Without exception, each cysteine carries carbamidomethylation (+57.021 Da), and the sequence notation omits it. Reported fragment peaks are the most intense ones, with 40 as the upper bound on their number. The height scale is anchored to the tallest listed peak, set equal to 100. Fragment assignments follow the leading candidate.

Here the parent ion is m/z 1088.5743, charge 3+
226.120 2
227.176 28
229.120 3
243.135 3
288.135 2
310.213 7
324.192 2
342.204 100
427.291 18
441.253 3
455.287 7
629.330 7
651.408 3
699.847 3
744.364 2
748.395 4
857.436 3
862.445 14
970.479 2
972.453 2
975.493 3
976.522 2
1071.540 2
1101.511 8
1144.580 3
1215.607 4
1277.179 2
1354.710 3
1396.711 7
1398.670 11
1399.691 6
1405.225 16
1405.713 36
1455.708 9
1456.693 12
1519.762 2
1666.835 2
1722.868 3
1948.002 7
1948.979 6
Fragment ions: 441.253 y3; 629.330 y5; 744.364 y6; 857.436 y7; 972.453 y8; 1101.511 y9; 1398.670 y12; 699.847 y12^2+; 1455.708 y13; 1722.868 y16; 1948.002 y18; 1405.225 y26^2+; 227.176 b2; 342.204 b3; 455.287 b4; 651.408 b6; 1396.711 y26-NH3^2+; 324.192 b3-H2O; 427.291 a4; 226.120 PQ internal; 229.120 LD internal; 310.213 IPV internal
Call: ILDIPVLATEHNPQGPLGPTVEDIDTSFFK
ID confidence: highly likely
Modifications: none
Mass error: +7.6 ppm
Bond coverage: 14 of 29
Source protein: Isochorismatase-like domain-containing protein (NEMVEDRAFT_v1g159424, A7RJ93)
Species: Nematostella vectensis
Neutral mass: 3262.701 Da
Order taken from the database: P5-V6, L7-N12, P13-Q14, G15-L17, P19-V21, T26-S27, F28-K30

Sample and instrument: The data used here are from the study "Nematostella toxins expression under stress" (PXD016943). Derived from Nematostella vectensis. Enzymatic digestion was performed using trypsin. The spectra come from Q Exactive, and fragmentation was by HCD.